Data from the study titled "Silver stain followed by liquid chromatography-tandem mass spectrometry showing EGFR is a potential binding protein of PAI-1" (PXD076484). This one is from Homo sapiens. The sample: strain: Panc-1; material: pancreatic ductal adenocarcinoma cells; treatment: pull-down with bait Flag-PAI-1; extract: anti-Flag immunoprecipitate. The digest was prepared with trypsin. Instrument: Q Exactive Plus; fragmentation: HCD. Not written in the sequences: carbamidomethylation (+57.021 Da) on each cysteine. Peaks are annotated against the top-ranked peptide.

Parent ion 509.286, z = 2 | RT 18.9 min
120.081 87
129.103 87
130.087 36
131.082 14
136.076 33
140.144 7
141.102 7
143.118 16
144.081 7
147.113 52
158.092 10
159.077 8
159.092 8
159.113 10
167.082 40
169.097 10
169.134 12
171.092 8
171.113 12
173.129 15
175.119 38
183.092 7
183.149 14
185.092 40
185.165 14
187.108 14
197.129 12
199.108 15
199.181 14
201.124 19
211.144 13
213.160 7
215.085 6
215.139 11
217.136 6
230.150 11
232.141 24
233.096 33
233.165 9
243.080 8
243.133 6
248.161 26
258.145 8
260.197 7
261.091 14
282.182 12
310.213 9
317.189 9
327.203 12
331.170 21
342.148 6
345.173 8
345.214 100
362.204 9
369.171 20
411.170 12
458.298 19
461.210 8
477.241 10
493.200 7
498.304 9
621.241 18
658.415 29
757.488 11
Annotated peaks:
mz,ion
147.113,y1 +K
248.161,y2 +T
345.214,y3 +P
458.298,y4 +L
658.415,y6 +SL
757.488,y7 +V
261.091,b2 +EM
129.103,y1-H2O
130.087,y1-NH3
230.150,y2-H2O
327.203,y3-H2O
243.080,b2-H2O
342.148,b3-H2O
233.096,a2
Interpretation: EMVSLLPTK
Reliability: 99%
PTMs: none | Theoretical neutral mass: 1016.5576 Da | Intensity explained: 38% | Measured neutral mass: 1016.557 Da | Order not shown by the fragments: E1-M2, S4-L5